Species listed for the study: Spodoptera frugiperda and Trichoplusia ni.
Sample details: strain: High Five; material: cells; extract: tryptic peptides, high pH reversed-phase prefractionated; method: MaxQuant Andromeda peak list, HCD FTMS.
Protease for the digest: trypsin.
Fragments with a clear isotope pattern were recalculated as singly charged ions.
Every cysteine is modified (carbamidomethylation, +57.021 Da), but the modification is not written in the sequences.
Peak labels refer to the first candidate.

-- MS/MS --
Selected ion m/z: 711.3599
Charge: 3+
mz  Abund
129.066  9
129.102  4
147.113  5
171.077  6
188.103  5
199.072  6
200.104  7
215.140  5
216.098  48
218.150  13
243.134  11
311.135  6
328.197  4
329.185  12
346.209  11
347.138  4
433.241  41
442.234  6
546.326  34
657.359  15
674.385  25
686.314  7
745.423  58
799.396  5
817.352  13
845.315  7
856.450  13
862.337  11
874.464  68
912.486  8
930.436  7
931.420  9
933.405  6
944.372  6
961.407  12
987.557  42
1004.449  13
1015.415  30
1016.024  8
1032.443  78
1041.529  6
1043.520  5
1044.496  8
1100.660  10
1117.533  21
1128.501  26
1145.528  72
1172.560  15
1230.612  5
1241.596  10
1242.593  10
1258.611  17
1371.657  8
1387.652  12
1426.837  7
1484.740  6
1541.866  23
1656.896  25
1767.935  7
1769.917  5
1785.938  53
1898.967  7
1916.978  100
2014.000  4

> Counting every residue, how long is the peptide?
A total of 19 residues.

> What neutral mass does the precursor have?
Take the m/z, subtract 1.00728, multiply what remains by 3, and you get 2131.058 Da.

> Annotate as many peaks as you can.
147.113 y1, 218.150 y2, 346.209 y3, 433.241 y4, 546.326 y5, 674.385 y6, 745.423 y7, 874.464 y8, 987.557 y9, 1426.837 y13, 1541.866 y14, 1656.896 y15, 1785.938 y16, 1916.978 y17, 216.098 b2, 347.138 b3, 862.337 b7, 961.407 b8, 1032.443 b9, 1145.528 b10, 1258.611 b11, 1387.652 b12, 129.102 y1-H2O, 328.197 y3-H2O, 329.185 y3-NH3, 657.359 y6-NH3, 856.450 y8-H2O, 1767.935 y16-H2O, 1898.967 y17-H2O, 2014.000 y18-NH3, 199.072 b2-NH3, 845.315 b7-NH3, 944.372 b8-NH3, 1015.415 b9-NH3, 1128.501 b10-NH3, 1241.596 b11-NH3, 188.103 a2, 933.405 a8, 1004.449 a9, 1117.533 a10, 1230.612 a11, 200.104 internal AQ, 215.140 internal LE-CO, 243.134 internal LE, 442.234 internal LEAQ, 1242.593 b11-NH3 iso1

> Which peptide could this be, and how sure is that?
TNMEDDRVAILEAQLSQAK
Assignment confidence: 0.99
Other possibilities: nothing close

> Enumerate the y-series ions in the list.
y1, y2, y3, y4, y5, y6, y7, y8, y9, y13, y14, y15, y16 and y17.

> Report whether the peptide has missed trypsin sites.
Missed after R7; count 1.

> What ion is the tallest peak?
The peak at m/z 1916.978 comes from y17, that is, the last 17 residues (MEDDRVAILEAQLSQAK), charge 1+.